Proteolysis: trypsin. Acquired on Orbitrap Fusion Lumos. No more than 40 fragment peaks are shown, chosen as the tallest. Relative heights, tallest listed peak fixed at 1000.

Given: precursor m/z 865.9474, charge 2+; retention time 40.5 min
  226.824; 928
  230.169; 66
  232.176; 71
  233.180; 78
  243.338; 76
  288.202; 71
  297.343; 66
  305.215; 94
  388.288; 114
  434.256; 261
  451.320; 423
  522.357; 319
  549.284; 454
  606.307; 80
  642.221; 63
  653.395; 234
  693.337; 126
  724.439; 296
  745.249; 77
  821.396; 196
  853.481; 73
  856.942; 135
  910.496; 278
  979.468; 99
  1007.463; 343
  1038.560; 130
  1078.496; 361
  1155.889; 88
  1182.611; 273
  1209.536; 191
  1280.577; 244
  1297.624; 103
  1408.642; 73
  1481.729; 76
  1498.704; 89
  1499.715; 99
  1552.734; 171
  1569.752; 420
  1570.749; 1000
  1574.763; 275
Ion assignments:
549.284 b2
451.320 y1
1078.496 b8
1007.463 b7
522.357 y2
724.439 y4
910.496 y6
1182.611 y9
434.256 b1
1280.577 b10
653.395 y3
821.396 b5
1209.536 b9
856.942 parent-H2O^2
1038.560 y7
693.337 b4
1297.624 y10
979.468 a7
305.215 tag ion
606.307 b3
853.481 y5
Top candidate: [TMTpro]-EDGSQGEAMAK[TMTpro], 99%
PTMs: a TMTpro tag on the N-terminus and a TMTpro tag on K11
Calculated monoisotopic mass: 1729.8802 Da
Precursor mass error: +0.0 ppm
Matched intensity: 55%
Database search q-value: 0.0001
Measured neutral mass: 1729.880 Da